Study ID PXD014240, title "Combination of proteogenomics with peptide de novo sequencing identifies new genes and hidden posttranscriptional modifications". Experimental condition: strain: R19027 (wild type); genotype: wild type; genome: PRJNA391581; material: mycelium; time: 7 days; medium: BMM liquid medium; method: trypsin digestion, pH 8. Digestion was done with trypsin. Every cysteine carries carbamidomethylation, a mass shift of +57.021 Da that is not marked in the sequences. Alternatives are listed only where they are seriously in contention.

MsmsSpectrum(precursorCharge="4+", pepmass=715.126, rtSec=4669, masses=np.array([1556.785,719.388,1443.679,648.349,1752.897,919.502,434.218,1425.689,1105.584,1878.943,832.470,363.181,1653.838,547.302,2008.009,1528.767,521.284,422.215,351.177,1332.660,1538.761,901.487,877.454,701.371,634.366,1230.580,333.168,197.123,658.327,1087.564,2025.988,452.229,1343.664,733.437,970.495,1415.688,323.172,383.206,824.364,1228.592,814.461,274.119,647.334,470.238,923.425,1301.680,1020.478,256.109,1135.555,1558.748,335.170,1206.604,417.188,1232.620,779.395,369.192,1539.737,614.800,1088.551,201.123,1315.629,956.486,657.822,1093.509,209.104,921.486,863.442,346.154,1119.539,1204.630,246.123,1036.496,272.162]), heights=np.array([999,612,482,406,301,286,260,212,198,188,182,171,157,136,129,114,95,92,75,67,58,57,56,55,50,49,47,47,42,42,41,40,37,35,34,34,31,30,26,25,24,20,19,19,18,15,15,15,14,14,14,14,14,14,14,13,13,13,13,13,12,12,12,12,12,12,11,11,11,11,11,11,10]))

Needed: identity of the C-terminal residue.
Arginine, written R.

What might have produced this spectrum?
NVHAVIVGEHGDSQLPVWSLATIAGMR
Posterior probability: 0.99
Next best: n/a

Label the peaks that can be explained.
internal SL 201.12; internal HA 209.10; internal WS-CO 246.12; internal WS-H2O 256.11; internal SLA 272.16; internal WS 274.12; b3-H2O 333.17; y3-NH3 346.15; b3 351.18; y3 363.18; internal PVW 383.21; y4-NH3 417.19; b4 422.22; y4 434.22; internal PVWS 470.24; b5 521.28; y5 547.30; b12++ 614.80; b6 634.37; y6 648.35; b13++ 658.33; y7-H2O 701.37; y7 719.39; b7 733.44; y8-H2O 814.46; y8 832.47; b9-H2O 901.49; b9 919.50; y10-H2O 1087.56; y10-NH3 1088.55; y10 1105.58; b12 1228.59; b13 1315.63; b14-H2O 1425.69; b14 1443.68; b15-H2O 1538.76; b15-NH3 1539.74; b15 1556.79; b16 1653.84; b17 1752.90; b19-H2O 2008.01; b19 2025.99

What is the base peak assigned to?
m/z 1556.785 corresponds to b15, i.e. the first 15 residues (NVHAVIVGEHGDSQL), charge 1+.

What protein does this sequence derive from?
L-lactate dehydrogenase (SMACR_01412, A0A8S8ZVU1), residues 176 to 202.